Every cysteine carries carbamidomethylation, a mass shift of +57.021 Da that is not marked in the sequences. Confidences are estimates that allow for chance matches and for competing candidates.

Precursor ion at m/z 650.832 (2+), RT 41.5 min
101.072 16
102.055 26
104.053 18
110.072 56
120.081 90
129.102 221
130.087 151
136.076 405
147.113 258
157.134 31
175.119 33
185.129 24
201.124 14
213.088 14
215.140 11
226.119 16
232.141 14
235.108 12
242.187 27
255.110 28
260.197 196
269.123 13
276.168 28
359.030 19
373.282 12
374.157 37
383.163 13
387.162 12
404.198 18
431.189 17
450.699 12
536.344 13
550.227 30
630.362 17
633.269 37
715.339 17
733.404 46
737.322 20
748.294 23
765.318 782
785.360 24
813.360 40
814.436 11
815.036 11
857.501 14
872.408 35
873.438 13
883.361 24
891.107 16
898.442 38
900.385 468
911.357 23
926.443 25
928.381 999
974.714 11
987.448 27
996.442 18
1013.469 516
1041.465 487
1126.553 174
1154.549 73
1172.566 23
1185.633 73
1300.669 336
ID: DRDYTNYIIK
Estimated probability: 0.99
Lower-ranked matches: -
Mods: none | Elemental formula: C58H89N15O19 | Theoretical neutral mass: 1299.6459 Da | Intensity explained: 81% | Backbone bonds with an ion: 7 of 9 | Protein: Polysaccharide biosynthesis protein (FUT82_03130, A0A0B7GR84) | Observed mass: 1299.649 Da | Stretches of unproven order: R2-D3, T5-N6
Identified fragments:
147.113: y1
260.197: y2
373.282: y3
536.344: y4
1185.633: y9
387.162: b3
550.227: b4
765.318: b6
383.163: b6(2+)
928.381: b7
1041.465: b8
1154.549: b9
129.102: y1-18
130.087: y1-17
242.187: y2-18
255.110: b2-17
633.269: b5-18
748.294: b6-17
374.157: b6-18(2+)
911.357: b7-17
737.322: a6
900.385: a7
1013.469: a8
1126.553: a9
136.076: imm. Y

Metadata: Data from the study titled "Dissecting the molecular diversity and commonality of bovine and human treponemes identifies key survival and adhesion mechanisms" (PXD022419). Sample conditions: organism: Treponema phagedenis; material: cell pellet. Proteolysis was carried out with trypsin. The measurements were made on Q Exactive.